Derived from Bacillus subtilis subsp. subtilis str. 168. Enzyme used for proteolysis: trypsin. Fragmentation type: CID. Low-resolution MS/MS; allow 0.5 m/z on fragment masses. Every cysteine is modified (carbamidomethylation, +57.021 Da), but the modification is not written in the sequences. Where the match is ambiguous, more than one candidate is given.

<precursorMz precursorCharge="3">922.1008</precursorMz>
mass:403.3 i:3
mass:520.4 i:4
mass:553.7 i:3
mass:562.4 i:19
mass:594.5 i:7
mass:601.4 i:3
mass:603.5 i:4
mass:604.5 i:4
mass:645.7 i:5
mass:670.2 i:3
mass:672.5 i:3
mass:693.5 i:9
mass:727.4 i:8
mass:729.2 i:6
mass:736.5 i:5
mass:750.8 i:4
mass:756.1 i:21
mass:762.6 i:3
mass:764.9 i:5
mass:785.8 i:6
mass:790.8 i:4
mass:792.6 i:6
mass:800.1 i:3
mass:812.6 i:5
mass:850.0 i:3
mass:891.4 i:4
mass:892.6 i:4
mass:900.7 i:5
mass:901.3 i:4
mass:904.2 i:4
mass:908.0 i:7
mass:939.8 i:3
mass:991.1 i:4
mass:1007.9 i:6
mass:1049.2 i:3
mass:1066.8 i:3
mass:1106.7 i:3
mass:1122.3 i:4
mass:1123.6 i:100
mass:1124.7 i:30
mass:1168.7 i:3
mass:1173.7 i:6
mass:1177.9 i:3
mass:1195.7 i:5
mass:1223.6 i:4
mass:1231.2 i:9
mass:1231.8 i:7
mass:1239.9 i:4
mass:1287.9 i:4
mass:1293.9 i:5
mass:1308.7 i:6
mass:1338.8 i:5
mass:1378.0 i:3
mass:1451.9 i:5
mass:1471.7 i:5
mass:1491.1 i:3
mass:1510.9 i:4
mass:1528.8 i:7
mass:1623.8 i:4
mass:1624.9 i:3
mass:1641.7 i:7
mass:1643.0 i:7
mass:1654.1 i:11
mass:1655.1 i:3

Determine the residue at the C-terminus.
Lysine, K.

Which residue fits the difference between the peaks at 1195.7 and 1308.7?
Spacing 113.0 -> leucine or isoleucine (L/I), residue mass 113.1.

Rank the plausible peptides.
- (+43.01)-FIDTCAEWEIYGIPSFVVFNEGK (0.85)
- anything else (0.15)

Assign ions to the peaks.
520.4: b4
562.4: y10²⁺
594.5: y5
693.5: y6
727.4: b11-H2O²⁺
729.2: y13²⁺
736.5: b11²⁺
756.1: b12-H2O²⁺
764.9: b12²⁺
785.8: y14²⁺
792.6: y7
939.8: y8
1106.7: y10-NH3
1123.6: y10
1124.7: y10 iso1
1173.7: y20²⁺
1195.7: b9
1231.2: y21²⁺
1287.9: y22²⁺
1293.9: y12
1308.7: b10
1471.7: b11
1528.8: b12
1623.8: b13-H2O
1624.9: b13-H2O iso1

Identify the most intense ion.
At m/z 1123.6 the ion is y10, which denotes the last 10 residues (PSFVVFNEGK), charge 1+.

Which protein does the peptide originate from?
Thioredoxin-like protein YtpP (ytpP, O34357), residues 58 to 80.

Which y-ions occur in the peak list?
y5, y6, y7, y8, y10, y12, y13, y14, y20, y21 and y22.